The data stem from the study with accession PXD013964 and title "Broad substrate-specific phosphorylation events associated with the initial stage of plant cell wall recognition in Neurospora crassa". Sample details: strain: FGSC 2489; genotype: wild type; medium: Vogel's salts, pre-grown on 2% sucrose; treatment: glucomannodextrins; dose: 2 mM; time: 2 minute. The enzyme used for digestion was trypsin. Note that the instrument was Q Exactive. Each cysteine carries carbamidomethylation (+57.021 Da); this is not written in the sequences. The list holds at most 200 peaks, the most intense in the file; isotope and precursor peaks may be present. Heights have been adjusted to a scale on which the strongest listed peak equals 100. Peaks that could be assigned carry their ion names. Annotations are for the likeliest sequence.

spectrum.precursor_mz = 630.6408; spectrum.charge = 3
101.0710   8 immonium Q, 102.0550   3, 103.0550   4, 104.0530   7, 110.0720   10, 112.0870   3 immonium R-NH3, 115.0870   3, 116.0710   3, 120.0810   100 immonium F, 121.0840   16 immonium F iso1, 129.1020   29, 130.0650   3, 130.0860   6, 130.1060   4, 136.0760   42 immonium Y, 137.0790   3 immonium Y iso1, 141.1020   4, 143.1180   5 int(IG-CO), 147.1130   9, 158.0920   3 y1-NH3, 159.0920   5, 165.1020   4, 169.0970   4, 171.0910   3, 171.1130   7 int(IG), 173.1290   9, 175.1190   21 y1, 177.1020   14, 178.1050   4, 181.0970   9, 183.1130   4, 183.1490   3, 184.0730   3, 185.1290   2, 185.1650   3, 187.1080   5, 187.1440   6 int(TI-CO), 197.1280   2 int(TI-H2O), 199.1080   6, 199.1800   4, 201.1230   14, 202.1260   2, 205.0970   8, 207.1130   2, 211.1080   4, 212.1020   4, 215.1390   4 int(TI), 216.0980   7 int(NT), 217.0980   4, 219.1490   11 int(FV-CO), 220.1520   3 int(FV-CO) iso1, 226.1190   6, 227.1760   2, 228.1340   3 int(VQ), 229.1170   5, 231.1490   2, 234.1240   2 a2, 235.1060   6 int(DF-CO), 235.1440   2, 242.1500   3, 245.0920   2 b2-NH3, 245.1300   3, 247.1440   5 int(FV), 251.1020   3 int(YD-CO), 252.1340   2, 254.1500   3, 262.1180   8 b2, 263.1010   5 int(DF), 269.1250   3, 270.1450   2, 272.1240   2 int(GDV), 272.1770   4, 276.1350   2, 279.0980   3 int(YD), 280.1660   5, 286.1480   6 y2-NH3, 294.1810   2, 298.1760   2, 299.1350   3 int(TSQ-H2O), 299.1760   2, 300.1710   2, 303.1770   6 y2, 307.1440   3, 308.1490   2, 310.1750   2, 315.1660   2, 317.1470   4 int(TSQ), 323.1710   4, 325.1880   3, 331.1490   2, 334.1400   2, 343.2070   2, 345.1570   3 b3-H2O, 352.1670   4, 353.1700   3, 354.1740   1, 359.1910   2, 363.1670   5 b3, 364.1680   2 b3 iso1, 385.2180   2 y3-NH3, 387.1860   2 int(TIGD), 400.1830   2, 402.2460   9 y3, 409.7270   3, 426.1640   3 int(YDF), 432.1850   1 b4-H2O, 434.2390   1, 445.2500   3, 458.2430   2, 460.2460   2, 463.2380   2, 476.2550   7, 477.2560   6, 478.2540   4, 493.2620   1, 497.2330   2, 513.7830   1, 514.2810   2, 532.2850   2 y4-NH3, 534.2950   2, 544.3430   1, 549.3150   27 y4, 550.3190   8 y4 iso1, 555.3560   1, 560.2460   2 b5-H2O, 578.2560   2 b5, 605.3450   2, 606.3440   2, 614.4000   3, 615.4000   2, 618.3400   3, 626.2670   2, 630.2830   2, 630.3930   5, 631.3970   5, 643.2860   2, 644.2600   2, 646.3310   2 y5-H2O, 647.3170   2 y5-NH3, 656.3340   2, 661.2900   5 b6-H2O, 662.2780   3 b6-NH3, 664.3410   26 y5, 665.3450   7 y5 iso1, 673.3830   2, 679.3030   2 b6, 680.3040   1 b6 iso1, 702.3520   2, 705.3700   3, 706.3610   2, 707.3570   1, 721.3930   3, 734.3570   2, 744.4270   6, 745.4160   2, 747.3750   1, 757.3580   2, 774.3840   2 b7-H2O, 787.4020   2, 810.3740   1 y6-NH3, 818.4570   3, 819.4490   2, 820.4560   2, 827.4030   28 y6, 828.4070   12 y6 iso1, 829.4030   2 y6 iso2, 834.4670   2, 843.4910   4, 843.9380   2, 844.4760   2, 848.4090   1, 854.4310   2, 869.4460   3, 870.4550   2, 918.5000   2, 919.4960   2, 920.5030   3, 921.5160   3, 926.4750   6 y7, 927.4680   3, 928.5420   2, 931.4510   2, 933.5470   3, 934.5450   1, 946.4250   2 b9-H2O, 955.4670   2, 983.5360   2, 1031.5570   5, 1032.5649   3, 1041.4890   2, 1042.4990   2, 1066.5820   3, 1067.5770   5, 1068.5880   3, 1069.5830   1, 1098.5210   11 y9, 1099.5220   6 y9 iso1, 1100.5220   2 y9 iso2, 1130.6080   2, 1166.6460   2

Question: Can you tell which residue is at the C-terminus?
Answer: It is arginine (R).

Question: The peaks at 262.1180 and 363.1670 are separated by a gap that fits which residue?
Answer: The interval measures 101.0490 and matches threonine (T), residue mass 101.0477.

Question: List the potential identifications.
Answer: FNTSQTIGDVYDFVQR
Posterior probability: 0.99